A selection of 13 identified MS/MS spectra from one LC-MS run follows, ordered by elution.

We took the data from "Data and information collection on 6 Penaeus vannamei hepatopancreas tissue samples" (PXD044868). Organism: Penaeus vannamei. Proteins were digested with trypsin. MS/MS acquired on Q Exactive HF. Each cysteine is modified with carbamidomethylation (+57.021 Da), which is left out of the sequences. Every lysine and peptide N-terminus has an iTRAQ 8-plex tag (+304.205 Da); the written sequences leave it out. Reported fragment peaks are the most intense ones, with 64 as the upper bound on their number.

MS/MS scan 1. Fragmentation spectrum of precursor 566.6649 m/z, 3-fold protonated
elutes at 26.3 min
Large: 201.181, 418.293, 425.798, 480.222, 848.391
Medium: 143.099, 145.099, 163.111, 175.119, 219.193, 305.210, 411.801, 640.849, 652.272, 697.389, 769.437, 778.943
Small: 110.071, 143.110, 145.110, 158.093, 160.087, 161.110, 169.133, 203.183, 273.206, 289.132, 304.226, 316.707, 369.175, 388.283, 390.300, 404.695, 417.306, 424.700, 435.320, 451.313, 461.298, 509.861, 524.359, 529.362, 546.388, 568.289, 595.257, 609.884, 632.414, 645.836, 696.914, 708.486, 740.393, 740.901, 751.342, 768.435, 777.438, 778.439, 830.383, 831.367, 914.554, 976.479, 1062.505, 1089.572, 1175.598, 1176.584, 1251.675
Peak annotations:
- 175.119: y1
- 480.222: y4
- 595.257: y5
- 652.272: y6
- 751.342: y7
- 848.391: y8
- 424.700: y8^2
- 640.849: y9^2
- 418.293: b1
- 425.798: b2^2
- 609.884: b6^2
- 696.914: b8^2
- 158.093: y1-NH3
- 289.132: y2-NH3
- 830.383: y8-H2O
- 831.367: y8-NH3
- 390.300: a1
- 369.175: internal-PVGD
- 305.210: whole tag
Interpretation: LKPVGDSSMR
Confidence: confident, 99%

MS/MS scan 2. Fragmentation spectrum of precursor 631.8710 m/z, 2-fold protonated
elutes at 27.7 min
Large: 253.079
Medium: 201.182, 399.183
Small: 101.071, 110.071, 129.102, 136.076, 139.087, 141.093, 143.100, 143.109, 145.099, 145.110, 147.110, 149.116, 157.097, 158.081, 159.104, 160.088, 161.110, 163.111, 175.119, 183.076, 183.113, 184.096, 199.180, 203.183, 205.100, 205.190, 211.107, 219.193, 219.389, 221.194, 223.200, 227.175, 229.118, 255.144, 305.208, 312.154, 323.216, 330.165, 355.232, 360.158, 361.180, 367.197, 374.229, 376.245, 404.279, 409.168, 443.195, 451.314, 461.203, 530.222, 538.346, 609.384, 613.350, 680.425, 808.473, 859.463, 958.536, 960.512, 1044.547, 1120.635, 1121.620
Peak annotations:
- 175.119: y1
- 859.463: y8
- 404.279: b1
- 255.144: y2-NH3
Interpretation: VNTALTSPR
Confidence: probable, 90%

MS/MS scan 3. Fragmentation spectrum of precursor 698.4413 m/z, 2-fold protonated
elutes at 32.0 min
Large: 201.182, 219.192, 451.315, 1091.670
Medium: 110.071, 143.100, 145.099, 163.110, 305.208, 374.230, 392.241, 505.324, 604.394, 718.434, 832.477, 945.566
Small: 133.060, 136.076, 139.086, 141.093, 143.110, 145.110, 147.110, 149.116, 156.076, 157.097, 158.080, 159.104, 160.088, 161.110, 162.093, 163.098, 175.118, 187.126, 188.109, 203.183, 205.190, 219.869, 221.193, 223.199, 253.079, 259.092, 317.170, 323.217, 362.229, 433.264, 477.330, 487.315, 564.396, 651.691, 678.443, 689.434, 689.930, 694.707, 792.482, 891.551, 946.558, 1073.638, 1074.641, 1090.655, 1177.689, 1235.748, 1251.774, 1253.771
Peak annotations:
- 451.315: y1
- 564.396: y2
- 678.443: y3
- 792.482: y4
- 891.551: y5
- 392.241: b1
- 505.324: b2
- 604.394: b3
- 718.434: b4
- 832.477: b5
- 945.566: b6
- 487.315: b2-H2O
- 477.330: a2
- 689.434: p-H2O^2
- 689.930: p-NH3^2
- 305.208: whole tag
Interpretation: SIVNNIK
Confidence: confident, 99%

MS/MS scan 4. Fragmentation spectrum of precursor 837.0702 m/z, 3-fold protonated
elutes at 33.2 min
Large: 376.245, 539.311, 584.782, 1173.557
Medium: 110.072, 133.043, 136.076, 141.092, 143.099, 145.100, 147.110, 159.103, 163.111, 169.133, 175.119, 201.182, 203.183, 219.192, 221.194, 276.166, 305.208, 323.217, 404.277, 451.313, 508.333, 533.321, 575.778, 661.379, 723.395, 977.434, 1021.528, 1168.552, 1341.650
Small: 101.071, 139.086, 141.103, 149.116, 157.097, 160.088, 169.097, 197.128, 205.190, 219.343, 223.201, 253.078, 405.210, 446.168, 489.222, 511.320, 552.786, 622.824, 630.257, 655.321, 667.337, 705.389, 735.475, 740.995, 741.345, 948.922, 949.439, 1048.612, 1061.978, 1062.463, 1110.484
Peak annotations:
- 175.119: y1
- 276.166: y2
- 405.210: y3
- 977.434: y8
- 489.222: y8^2
- 1173.557: y10
- 1341.650: y12
- 376.245: b1
- 539.311: b2
- 723.395: b4
- 1021.528: b7
- 1168.552: b8
- 705.389: b4-H2O
- 511.320: a2
- 446.168: internal-PSNM(+15.99)
- 630.257: internal-PSPSNM(+15.99)
- 101.071: imm Q
- 136.076: imm Y
Interpretation: AYPSPSNM(+15.99)PAPVPTQMDETR
Confidence: confident, 99%

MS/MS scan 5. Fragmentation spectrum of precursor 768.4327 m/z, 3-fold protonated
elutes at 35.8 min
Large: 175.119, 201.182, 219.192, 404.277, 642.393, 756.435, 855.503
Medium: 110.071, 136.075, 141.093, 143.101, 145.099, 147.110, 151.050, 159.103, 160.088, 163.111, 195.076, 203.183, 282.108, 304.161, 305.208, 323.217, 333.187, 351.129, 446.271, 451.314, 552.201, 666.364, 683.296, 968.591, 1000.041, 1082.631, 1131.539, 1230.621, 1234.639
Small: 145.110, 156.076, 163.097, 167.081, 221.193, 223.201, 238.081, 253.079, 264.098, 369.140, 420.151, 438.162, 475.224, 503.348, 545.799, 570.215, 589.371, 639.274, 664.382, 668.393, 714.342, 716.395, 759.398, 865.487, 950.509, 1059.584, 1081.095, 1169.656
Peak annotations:
- 175.119: y1
- 304.161: y2
- 1059.584: y6
- 950.509: y14^2
- 404.277: b1
- 503.348: b2
- 110.071: imm H
Interpretation: VVEGVVEVEGKHEER
Confidence: probable, 90%

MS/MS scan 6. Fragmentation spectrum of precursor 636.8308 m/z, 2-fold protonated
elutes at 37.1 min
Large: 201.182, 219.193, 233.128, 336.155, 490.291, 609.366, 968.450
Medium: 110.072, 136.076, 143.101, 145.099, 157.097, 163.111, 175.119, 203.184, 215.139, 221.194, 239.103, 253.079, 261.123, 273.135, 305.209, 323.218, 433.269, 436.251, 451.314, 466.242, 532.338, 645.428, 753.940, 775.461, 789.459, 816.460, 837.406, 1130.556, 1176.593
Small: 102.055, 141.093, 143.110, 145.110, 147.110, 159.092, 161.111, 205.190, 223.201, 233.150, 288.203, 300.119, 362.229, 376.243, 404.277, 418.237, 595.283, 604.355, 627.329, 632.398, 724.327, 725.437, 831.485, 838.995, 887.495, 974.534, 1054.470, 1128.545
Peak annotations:
- 175.119: y1
- 466.242: y4
- 595.283: y5
- 724.327: y6
- 837.406: y7
- 436.251: b1
- 102.055: imm E
Interpretation: MLEEGSFR
Confidence: probable, 90%

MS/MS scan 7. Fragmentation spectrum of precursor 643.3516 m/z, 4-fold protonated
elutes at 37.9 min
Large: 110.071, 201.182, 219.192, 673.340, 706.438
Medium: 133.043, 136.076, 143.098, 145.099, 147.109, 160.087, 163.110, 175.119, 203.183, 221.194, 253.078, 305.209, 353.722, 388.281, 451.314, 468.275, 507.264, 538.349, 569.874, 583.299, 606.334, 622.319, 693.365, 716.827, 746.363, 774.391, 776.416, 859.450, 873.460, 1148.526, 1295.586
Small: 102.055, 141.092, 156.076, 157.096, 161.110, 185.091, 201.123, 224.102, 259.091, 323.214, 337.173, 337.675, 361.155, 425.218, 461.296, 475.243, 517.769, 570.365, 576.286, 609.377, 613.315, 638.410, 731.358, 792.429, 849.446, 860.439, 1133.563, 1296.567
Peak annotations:
- 451.314: y1
- 538.349: y2
- 609.377: y3
- 706.438: y4
- 353.722: y4^2
- 569.874: y5^2
- 638.410: y6^2
- 468.275: b1
- 583.299: b2
- 746.363: b3
- 859.450: b4
- 1148.526: b6
- 1295.586: b7
- 716.827: b8^2
- 622.319: b9^3
- 102.055: imm E
- 110.071: imm H
- 133.043: imm C(cam)
- 136.076: imm Y
- 305.209: whole tag
Interpretation: YDYLCEFHKPASK
Confidence: confident, 99%

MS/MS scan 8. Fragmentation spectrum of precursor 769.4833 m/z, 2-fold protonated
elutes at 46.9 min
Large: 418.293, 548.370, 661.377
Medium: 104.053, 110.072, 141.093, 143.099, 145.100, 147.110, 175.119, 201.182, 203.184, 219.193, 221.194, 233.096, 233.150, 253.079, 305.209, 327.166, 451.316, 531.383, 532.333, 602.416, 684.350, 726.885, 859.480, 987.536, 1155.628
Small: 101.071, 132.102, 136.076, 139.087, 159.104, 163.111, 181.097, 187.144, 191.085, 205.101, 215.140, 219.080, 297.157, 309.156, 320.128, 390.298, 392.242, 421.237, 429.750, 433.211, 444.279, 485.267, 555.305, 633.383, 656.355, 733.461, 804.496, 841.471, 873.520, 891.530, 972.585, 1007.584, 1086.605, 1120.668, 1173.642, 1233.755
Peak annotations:
- 451.316: y1
- 548.370: y2
- 1007.584: y7
- 1120.668: y8
- 418.293: b1
- 531.383: b2
- 602.416: b3
- 733.461: b4
- 804.496: b5
- 891.530: b6
- 873.520: b6-H2O
- 972.585: b7-H2O
- 390.298: a1
- 104.053: imm M
Interpretation: ILAMASVPK
Confidence: confident, 99%

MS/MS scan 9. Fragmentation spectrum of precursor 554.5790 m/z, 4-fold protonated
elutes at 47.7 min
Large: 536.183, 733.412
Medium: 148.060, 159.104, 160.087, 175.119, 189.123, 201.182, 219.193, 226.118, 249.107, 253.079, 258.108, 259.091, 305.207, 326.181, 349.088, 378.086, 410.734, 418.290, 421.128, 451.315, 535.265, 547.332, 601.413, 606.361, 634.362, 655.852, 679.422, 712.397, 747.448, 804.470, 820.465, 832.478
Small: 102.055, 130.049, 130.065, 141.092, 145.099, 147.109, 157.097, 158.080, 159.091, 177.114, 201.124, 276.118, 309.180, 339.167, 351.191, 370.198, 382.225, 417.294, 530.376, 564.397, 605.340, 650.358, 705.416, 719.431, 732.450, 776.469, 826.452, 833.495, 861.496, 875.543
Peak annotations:
- 451.315: y1
- 564.397: y2
- 679.422: y3
- 535.265: b2
- 655.852: b6^2
- 712.397: b7^2
- 826.452: b9^2
Interpretation: DDLKDDLLDLK
Confidence: probable, 90%

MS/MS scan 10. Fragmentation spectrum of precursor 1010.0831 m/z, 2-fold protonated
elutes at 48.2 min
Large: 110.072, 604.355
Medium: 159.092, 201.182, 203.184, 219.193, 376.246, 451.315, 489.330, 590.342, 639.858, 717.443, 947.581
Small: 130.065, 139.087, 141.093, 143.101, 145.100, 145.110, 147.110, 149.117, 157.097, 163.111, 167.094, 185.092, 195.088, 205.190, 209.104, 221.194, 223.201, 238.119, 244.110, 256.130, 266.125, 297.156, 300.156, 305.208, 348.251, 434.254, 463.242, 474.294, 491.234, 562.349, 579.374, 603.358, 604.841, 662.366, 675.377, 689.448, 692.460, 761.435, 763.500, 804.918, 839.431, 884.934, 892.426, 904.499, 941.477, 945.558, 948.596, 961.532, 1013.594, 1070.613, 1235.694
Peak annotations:
- 904.499: y8
- 961.532: y9
- 434.254: b1
- 662.366: b3
- 761.435: b4
- 945.558: b6
Interpretation: EIDVLALGPPPPQNVR
Confidence: probable, 90%

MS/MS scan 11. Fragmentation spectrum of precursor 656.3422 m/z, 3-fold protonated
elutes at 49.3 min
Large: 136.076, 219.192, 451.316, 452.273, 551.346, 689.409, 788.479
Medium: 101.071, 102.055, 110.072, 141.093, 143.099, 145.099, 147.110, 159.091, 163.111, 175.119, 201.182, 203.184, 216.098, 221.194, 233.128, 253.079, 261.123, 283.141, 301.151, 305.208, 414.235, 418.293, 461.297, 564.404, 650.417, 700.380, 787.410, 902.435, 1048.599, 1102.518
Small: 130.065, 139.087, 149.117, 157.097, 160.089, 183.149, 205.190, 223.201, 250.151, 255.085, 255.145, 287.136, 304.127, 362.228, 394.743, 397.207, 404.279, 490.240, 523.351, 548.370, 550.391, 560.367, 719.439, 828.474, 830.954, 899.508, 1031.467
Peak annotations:
- 175.119: y1
- 490.240: y3
- 700.380: y5
- 787.410: y6
- 902.435: y7
- 1031.467: y8
- 1102.518: y9
- 452.273: b1
- 551.346: b2
- 650.417: b3
- 287.136: y2-NH3
- 719.439: b4-H2O
- 523.351: a2
- 414.235: internal-VVSQ
- 101.071: imm Q
- 102.055: imm E
- 159.091: imm W
Interpretation: FVVSQAEDSPLWER
Confidence: confident, 99%

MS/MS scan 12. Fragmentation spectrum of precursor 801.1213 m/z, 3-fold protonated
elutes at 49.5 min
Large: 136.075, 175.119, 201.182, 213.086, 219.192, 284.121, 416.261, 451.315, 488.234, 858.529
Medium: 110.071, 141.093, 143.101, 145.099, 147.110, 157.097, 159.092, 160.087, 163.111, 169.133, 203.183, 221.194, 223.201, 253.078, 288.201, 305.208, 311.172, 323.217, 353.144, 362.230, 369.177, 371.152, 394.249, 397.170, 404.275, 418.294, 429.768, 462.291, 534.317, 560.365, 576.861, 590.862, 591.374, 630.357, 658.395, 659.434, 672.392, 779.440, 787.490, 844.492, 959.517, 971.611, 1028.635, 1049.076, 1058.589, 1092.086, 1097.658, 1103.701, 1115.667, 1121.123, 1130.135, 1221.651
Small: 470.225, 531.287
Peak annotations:
- 175.119: y1
- 288.201: y2
- 416.261: y3
- 531.287: y4
- 630.357: y5
- 844.492: y7
- 959.517: y8
- 1058.589: y9
- 1221.651: y10
- 362.230: b1
- 462.291: b3^2
- 534.317: b5^2
- 590.862: b6^2
- 672.392: b7^2
- 779.440: b9^2
- 1049.076: b14-NH3^2
- 136.075: imm Y
Interpretation: GKEGSLYVDTLVDQLR
Confidence: confident, 99%

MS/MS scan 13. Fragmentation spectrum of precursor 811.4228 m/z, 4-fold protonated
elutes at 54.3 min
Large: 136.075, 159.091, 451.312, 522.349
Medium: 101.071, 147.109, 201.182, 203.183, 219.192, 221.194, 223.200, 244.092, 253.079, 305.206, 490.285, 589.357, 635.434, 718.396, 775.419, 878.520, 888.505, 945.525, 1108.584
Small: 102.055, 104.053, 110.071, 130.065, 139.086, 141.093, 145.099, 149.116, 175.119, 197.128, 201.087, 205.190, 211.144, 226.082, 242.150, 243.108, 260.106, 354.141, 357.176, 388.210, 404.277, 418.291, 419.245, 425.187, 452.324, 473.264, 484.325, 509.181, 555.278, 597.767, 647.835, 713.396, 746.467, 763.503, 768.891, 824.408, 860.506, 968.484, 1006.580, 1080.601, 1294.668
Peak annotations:
- 451.312: y1
- 522.349: y2
- 635.434: y3
- 763.503: y4
- 878.520: y5
- 1006.580: y6
- 419.245: b1
- 490.285: b2
- 589.357: b3
- 718.396: b4
- 775.419: b5
- 888.505: b6
- 945.525: b7
- 1108.584: b8
- 1294.668: b9
- 746.467: y4-NH3
- 860.506: y5-H2O
- 473.264: b2-NH3
- 201.087: internal-AE
- 242.150: internal-LQ
- 243.108: internal-NQ
- 244.092: internal-QD
- 260.106: internal-QM
- 357.176: internal-LQD
- 101.071: imm Q
- 102.055: imm E
- 104.053: imm M
- 136.075: imm Y
- 159.091: imm W
Interpretation: NAVEGLGYWNQQMQAELQDQLAK
Confidence: confident, 99%